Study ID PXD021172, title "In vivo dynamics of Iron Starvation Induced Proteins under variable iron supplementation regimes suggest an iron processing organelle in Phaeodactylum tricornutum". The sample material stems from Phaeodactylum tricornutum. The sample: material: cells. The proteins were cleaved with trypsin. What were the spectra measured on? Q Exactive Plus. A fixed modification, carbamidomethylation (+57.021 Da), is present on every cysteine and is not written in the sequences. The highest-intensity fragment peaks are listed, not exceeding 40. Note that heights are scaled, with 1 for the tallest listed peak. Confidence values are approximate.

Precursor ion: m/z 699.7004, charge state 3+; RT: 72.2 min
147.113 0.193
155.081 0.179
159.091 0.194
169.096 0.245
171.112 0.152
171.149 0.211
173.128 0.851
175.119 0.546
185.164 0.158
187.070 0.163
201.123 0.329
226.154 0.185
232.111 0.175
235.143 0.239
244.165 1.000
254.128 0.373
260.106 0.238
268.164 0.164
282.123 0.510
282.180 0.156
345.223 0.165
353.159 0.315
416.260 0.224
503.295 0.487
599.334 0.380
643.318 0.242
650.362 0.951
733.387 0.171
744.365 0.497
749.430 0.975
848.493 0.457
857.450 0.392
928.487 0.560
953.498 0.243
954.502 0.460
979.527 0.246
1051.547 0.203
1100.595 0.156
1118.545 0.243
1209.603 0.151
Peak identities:
  175.12 y1
  235.14 a2
  345.22 y3
  416.26 y4
  503.30 y5
  650.36 y6
  733.39 b7
  749.43 y7
  848.49 y8
  1118.55 b11
Peptide: VYGLSNVQAGEMVVFSAGLR
Match probability: 90%
Mods: none; Formula: C93H149N25O28S; Calculated monoisotopic mass: 2096.0725 Da; Intensity explained: 32%; Cleavages seen: 9 of 19; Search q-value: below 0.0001; Precursor neutral mass: 2096.079 Da